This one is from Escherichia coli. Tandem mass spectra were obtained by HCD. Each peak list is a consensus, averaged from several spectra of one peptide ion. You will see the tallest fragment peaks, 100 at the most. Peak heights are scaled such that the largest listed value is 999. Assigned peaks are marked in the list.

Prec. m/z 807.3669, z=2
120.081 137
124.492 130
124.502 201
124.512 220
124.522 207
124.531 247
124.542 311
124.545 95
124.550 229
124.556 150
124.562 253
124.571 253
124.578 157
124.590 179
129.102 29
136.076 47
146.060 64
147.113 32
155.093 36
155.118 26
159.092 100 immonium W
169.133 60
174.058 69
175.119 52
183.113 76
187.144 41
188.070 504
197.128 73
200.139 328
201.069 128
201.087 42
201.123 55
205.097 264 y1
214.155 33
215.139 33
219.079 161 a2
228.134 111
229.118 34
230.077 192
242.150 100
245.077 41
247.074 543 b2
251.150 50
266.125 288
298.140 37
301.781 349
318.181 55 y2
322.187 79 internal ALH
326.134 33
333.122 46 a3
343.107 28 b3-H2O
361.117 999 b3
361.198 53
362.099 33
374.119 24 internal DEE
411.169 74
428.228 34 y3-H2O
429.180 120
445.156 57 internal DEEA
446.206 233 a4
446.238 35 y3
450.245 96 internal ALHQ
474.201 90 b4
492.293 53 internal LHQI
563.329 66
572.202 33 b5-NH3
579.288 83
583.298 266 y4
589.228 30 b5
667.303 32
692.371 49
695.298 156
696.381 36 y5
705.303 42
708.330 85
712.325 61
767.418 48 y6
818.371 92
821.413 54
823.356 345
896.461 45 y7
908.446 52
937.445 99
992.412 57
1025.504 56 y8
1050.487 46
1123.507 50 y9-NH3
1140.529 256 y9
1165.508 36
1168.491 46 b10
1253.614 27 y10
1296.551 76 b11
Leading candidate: MDNIDEEALHQIW - 0.99
Molecular formula: C70H104N18O24S
Backbone bonds with an ion: 11 of 12
Order not fixed by the main ion series: M1-D2